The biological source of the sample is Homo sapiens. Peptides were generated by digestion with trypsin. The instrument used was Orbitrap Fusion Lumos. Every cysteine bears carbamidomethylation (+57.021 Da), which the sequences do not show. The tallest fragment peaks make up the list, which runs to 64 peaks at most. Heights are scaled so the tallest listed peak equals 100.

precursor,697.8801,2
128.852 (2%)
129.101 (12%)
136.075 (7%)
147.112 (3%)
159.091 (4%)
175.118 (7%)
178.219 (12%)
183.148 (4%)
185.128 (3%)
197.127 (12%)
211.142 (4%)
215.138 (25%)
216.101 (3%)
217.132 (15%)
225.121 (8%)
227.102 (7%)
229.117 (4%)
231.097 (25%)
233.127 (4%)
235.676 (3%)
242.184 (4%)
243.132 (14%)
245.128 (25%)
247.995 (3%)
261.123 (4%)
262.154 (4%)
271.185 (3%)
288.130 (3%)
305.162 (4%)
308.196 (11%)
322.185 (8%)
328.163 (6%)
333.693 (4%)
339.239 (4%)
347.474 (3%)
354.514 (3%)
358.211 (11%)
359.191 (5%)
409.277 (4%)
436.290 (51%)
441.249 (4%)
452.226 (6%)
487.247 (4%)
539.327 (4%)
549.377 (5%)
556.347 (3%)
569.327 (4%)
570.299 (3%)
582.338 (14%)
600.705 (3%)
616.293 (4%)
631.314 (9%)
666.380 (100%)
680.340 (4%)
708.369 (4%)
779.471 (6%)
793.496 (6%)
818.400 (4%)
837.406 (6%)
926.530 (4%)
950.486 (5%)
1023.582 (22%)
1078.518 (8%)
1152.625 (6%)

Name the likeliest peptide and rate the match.
EIEPFLPPLKPD (0.99)

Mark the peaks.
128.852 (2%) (none)
129.101 (12%) (none)
136.075 (7%) (none)
147.112 (3%) (none)
159.091 (4%) (none)
175.118 (7%) (none)
178.219 (12%) (none)
183.148 (4%) (none)
185.128 (3%) (none)
197.127 (12%) (none)
211.142 (4%) (none)
215.138 (25%) (a2)
216.101 (3%) (none)
217.132 (15%) (none)
225.121 (8%) (b2-H2O)
227.102 (7%) (none)
229.117 (4%) (none)
231.097 (25%) (y2)
233.127 (4%) (none)
235.676 (3%) (none)
242.184 (4%) (none)
243.132 (14%) (b2)
245.128 (25%) (none)
247.995 (3%) (none)
261.123 (4%) (none)
262.154 (4%) (none)
271.185 (3%) (none)
288.130 (3%) (none)
305.162 (4%) (none)
308.196 (11%) (internal LPP)
322.185 (8%) (none)
328.163 (6%) (none)
333.693 (4%) (y6^2)
339.239 (4%) (internal PLK)
347.474 (3%) (none)
354.514 (3%) (none)
358.211 (11%) (internal PFL)
359.191 (5%) (y3)
409.277 (4%) (none)
436.290 (51%) (internal PPLK)
441.249 (4%) (none)
452.226 (6%) (none)
487.247 (4%) (none)
539.327 (4%) (none)
549.377 (5%) (none)
556.347 (3%) (none)
569.327 (4%) (y5)
570.299 (3%) (none)
582.338 (14%) (none)
600.705 (3%) (none)
616.293 (4%) (b5)
631.314 (9%) (none)
666.380 (100%) (y6)
680.340 (4%) (none)
708.369 (4%) (none)
779.471 (6%) (y7)
793.496 (6%) (none)
818.400 (4%) (none)
837.406 (6%) (none)
926.530 (4%) (y8)
950.486 (5%) (none)
1023.582 (22%) (y9)
1078.518 (8%) (none)
1152.625 (6%) (y10)

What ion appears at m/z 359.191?
m/z 359.191 corresponds to y3, i.e. the last 3 residues (KPD), charge 1+.

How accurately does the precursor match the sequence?
Calculated m/z: 697.8819; error: -2.6 ppm.

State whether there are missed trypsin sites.
Missed cleavages: none.

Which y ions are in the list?
y2, y3, y5, y6, y7, y8, y9 and y10.